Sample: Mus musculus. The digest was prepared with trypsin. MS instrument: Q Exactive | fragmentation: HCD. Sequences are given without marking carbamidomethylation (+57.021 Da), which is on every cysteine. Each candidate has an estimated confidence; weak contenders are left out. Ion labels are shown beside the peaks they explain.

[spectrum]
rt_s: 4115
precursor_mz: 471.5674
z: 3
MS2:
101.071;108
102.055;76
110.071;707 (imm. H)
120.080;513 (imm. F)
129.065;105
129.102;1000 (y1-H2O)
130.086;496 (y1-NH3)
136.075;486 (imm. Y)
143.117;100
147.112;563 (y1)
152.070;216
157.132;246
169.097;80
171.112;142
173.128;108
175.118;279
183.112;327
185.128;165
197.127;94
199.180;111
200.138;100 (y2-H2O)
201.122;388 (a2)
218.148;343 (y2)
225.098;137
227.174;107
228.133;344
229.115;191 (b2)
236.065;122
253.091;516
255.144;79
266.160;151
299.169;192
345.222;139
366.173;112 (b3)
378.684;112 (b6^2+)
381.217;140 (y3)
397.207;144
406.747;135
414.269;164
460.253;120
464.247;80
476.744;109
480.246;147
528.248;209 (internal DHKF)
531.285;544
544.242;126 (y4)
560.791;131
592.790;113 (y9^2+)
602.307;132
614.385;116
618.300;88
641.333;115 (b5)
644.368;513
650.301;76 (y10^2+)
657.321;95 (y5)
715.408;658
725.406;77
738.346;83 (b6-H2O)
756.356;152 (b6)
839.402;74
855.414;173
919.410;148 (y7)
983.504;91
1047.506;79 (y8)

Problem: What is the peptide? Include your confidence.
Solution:
1. LDHKFDLM[+31.9898]YAK, 90%

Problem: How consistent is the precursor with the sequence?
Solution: By calculation the m/z is 471.5675, which means an error of -0.2 ppm.